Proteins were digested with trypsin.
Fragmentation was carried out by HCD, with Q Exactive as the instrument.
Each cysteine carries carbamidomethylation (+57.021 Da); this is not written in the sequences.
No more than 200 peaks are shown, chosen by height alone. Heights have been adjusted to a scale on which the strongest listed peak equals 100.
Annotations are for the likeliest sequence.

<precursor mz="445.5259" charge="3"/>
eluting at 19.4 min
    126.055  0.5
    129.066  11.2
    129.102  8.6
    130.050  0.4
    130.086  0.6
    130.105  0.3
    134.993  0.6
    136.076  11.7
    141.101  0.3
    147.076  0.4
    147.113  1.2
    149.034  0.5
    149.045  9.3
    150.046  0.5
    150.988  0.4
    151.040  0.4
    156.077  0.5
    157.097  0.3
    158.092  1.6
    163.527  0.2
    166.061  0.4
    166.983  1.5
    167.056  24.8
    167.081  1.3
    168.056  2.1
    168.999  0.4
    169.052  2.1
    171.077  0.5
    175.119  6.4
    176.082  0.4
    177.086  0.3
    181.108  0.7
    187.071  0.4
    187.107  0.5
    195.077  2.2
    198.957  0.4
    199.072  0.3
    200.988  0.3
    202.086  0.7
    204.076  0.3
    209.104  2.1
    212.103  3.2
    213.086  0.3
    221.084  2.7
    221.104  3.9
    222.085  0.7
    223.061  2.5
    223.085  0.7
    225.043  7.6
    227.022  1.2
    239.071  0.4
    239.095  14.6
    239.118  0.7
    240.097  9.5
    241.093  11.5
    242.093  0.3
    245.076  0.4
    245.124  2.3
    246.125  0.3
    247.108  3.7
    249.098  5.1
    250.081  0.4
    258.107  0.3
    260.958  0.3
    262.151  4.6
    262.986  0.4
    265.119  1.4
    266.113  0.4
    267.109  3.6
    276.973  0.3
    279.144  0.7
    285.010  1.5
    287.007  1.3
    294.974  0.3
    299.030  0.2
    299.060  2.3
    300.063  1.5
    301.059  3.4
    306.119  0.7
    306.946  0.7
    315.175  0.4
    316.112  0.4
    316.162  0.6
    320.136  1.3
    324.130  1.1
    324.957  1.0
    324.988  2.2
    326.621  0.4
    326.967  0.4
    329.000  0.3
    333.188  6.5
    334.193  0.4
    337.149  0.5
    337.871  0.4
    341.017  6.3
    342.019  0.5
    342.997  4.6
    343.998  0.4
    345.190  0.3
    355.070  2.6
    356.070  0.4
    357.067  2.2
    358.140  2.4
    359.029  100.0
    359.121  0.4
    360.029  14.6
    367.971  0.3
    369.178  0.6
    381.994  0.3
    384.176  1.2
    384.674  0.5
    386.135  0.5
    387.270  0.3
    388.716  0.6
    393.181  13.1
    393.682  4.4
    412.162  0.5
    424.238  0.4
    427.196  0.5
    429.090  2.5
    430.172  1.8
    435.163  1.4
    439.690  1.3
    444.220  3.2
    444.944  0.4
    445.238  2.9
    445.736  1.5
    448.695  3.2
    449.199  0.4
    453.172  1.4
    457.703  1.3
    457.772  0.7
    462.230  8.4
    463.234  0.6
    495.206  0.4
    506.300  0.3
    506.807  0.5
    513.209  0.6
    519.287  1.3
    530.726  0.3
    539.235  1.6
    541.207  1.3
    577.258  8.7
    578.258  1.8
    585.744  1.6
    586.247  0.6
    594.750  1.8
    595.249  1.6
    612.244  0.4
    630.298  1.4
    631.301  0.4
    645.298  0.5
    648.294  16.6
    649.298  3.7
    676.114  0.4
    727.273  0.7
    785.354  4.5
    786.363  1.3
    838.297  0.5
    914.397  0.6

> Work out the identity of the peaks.
y1 = 175.119 | y2 = 262.151 | y3 = 333.188 | y4 = 462.230 | y5 = 577.258 | y6 = 648.294 | y7 = 785.354 | y7++ = 393.181 | y8 = 914.397 | y8++ = 457.703 | y9++ = 539.235 | b2 = 258.107 | y1-NH3 = 158.092 | y2-NH3 = 245.124 | y3-H2O = 315.175 | y3-NH3 = 316.162 | y4-H2O = 444.220 | y7-H2O++ = 384.176 | y8-H2O++ = 448.695 | y9-NH3++ = 530.726 | y10-NH3++ = 594.750 | internal ADE = 316.112 | internal HAD = 324.130 | internal YEH-H2O = 412.162 | internal YEH = 430.172 | internal EHAD = 453.172 | imm. Y = 136.076 | y2-NH3 isotope = 246.125 | y3 isotope = 334.193 | y7-H2O++ isotope = 384.674 | y7++ isotope = 393.682 | y8-H2O++ isotope = 449.199 | y4 isotope = 463.234 | y5 isotope = 578.258 | y10-NH3++ isotope = 595.249 | y6 isotope = 649.298 | y7 isotope = 786.363

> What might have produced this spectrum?
EQYEHADEASR
Estimated probability: 99%

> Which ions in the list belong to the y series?
y1, y2, y3, y4, y5, y6, y7, y8 and y9.

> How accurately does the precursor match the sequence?
The error is +1.8 ppm relative to the theoretical m/z of 445.5251.

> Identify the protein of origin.
Filensin (BFSP1, Q12934), residues 13 to 23.